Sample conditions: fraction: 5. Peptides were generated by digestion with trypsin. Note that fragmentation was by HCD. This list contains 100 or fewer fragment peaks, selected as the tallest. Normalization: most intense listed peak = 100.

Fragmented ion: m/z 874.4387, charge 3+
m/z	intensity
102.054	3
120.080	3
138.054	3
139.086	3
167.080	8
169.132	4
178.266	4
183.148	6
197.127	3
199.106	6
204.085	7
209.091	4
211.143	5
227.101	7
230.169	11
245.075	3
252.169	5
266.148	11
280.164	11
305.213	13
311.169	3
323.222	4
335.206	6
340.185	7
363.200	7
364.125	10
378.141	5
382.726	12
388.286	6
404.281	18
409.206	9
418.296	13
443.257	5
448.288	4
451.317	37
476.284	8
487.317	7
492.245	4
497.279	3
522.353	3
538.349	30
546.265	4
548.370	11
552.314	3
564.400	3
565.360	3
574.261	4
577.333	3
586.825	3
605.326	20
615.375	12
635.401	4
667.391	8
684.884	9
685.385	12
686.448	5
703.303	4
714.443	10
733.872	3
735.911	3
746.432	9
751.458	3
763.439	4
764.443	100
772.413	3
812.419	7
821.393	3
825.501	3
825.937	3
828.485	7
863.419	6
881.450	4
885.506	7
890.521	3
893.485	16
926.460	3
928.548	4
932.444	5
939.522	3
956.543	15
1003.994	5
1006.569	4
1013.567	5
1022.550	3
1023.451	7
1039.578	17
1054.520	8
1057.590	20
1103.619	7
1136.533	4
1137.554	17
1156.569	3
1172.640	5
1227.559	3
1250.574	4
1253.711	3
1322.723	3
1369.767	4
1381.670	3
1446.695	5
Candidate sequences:
- [TMTpro]-LS[Phospho]QVNGATPVS[Phospho]PIEPESK[TMTpro] (confidence 0.98)
PTMs: a TMTpro tag on the N-terminus, phosphorylation on S2, phosphorylation on S11 and a TMTpro tag on K18; Elemental formula: C96[13C]14H185N23[15N]4O41P2; Theoretical neutral mass: 2620.3048 Da; Mass error: -4.0 ppm; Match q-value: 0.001; Observed mass: 2620.294 Da; Order taken from the database: S2-V4, G6-A7, P9-S11
Identified fragments: 102.05 Imm-E; 169.13 internal PV-CO; 183.15 internal PI-CO; 197.13 internal PV; 199.11 internal TP; 209.09 internal EP-H2O; 211.14 internal PI; 227.10 internal EP; 305.21 intact tag; 340.19 internal PIE; 364.13 internal PVS[Phospho]; 378.14 internal S[Phospho]PI; 382.73 y4^2; 418.30 b1; 451.32 y1; 487.32 b2-H3PO4; 538.35 y2; 552.31 y7^2; 574.26 internal PVS[Phospho]PI; 586.83 y8-H3PO4^2; 615.38 b3-H3PO4; 667.39 y3; 684.88 y10-H3PO4^2; 685.39 y10-H3PO4^2 iso1; 703.30 internal PVS[Phospho]PIE; 714.44 b4-H3PO4; 733.87 y10^2; 746.43 y4-H2O; 764.44 y4; 812.42 b4; 828.49 b5-H3PO4; 885.51 b6-H3PO4; 893.49 y5; 926.46 b5; 956.54 b7-H3PO4; 1006.57 y6; 1054.52 b7; 1057.59 b8-H3PO4; 1103.62 y7; 1137.55 b8-H2O; 1172.64 y8-H3PO4; 1253.71 b10-H3PO4